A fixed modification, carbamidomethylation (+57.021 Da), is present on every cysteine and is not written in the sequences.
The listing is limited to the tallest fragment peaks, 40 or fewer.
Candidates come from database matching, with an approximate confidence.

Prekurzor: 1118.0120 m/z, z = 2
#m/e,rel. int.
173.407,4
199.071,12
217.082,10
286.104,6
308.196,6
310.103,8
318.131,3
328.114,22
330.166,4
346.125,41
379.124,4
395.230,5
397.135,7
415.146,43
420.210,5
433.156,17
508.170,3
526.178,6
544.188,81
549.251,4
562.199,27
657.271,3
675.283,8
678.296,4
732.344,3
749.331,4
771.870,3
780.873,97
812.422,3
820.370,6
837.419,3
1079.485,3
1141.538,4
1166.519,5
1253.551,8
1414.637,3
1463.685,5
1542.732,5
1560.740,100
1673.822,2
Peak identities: y4 = 420.21, y5 = 549.25, y6 = 678.30, y7 = 749.33, y8 = 820.37, y11 = 1079.49, y12 = 1166.52, y13 = 1253.55, y15 = 1463.69, y15++ = 732.34, y16 = 1560.74, y16++ = 780.87, y17 = 1673.82, y17++ = 837.42, b2 = 217.08, b3 = 346.13, b4 = 433.16, b5 = 562.20, b6 = 675.28, y16-H2O = 1542.73, y16-H2O++ = 771.87, b2-H2O = 199.07, b3-H2O = 328.11, b4-H2O = 415.15, b5-H2O = 544.19, b6-H2O = 657.27, a3 = 318.13, int(IPP) = 308.20, int(SEI) = 330.17, int(PPLS) = 395.23
Putative peptide: [Acetyl]-SSESEIPPLSSSTAAAEESGEK (confidence 99%)
Mods: acetylation on the N-terminus; Precursor mass error: +0.9 ppm; Cleavages seen: 14 of 21; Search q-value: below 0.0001; Protein's organism: Arabidopsis thaliana

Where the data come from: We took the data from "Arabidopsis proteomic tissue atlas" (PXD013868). Sample organism: Arabidopsis thaliana. Sample details: strain: Columbia-0; genotype: wild type. Proteins were cut into peptides with trypsin. Acquisition: HCD on Q Exactive HF.